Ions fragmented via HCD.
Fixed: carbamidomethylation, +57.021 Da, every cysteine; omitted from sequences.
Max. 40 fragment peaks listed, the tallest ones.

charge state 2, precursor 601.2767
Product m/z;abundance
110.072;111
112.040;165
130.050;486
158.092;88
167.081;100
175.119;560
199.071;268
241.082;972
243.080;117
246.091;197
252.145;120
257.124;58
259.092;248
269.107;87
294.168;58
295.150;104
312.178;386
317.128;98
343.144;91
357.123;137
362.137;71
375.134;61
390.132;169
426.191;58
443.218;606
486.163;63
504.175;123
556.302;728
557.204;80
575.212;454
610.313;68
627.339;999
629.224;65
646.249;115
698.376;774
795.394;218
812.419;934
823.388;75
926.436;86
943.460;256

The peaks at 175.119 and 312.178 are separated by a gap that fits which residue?
The spacing comes out at 137.059. That corresponds to histidine (H), residue mass 137.059.

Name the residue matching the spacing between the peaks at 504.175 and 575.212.
The gap equals 71.037 and corresponds to alanine (A), which has a residue mass of 71.037.

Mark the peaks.
110.07 (immonium H), 130.05 (b_1), 158.09 (y_1-NH3), 175.12 (y_1), 241.08 (b_2-H2O), 246.09 (int MN), 257.12 (int NAA), 259.09 (b_2), 269.11 (int MH), 294.17 (y_2-H2O), 295.15 (y_2-NH3), 312.18 (y_2), 317.13 (int MNA), 357.12 (int EMN-H2O), 362.14 (a_3), 375.13 (int EMN), 390.13 (b_3), 426.19 (y_3-NH3), 443.22 (y_3), 486.16 (b_4-H2O), 504.18 (b_4), 556.30 (y_4), 557.20 (b_5-H2O), 575.21 (b_5), 610.31 (y_5-NH3), 627.34 (y_5), 629.22 (b_6-NH3), 646.25 (b_6), 698.38 (y_6), 795.39 (y_7-NH3), 812.42 (y_7), 926.44 (y_8-NH3), 943.46 (y_8)

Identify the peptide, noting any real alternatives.
(ac)-SEMNAALMHR
Probability correct: 99%